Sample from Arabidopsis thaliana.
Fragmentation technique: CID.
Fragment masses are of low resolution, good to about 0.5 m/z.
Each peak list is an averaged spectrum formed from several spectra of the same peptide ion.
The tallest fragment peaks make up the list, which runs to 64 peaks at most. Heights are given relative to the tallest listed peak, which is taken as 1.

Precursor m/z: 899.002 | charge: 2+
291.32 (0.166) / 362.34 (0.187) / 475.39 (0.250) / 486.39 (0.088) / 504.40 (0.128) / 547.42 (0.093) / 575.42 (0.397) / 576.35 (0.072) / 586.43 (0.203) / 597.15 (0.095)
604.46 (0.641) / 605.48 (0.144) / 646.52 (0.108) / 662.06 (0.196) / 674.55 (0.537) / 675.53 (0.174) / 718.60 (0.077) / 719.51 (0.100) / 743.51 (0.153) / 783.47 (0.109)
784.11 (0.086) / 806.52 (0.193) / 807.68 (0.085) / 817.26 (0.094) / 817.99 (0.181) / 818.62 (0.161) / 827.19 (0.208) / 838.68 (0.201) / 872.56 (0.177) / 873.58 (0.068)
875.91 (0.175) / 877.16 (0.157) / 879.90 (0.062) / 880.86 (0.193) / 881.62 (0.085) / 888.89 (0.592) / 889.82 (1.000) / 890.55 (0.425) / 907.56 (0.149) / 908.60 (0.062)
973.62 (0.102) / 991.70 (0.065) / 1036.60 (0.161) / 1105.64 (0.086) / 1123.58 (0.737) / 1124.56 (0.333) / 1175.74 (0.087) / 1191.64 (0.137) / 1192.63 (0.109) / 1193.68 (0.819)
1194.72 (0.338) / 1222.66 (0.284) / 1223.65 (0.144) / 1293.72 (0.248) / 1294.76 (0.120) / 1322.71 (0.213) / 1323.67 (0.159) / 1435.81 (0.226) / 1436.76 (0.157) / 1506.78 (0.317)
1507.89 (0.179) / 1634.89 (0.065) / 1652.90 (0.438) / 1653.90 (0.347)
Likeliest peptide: [iTRAQ4plex]-SK[iTRAQ4plex]AVSETSDELAK[iTRAQ4plex]
Posterior probability: 99%
Other possibilities: -
Explained intensity: 73%; Source protein: Chlorophyll a-b binding protein CP26, chloroplastic (LHCB5, Q9XF89); Protein's organism: Arabidopsis thaliana
Peak annotations: y1 = 291.32; y2 = 362.34; y3 = 475.39; b2-H2O = 486.39; b2 = 504.40; a3 = 547.42; b3 = 575.42; b3 isotope = 576.35; y4-H2O = 586.43; y4 = 604.46; y4 isotope = 605.48; a4 = 646.52; b10++ = 662.06; b4 = 674.55; b4 isotope = 675.53; b11++ = 718.60; y5 = 719.51; b5-H2O = 743.51; y12++ = 783.47; y6 = 806.52; y6 isotope = 807.68; b6-H2O = 872.56; prec-H2O++ = 889.82; y7 = 907.56; y7 isotope = 908.60; b7-H2O = 973.62; b7 = 991.70; y8 = 1036.60; y9-H2O = 1105.64; y9 = 1123.58; y9 isotope = 1124.56; b9-H2O = 1175.74; b9 = 1193.68; b9 isotope = 1194.72; y10 = 1222.66; y10 isotope = 1223.65; y11 = 1293.72; y11 isotope = 1294.76; b10 = 1322.71; b10 isotope = 1323.67; b11 = 1435.81; b11 isotope = 1436.76; b12 = 1506.78; b12 isotope = 1507.89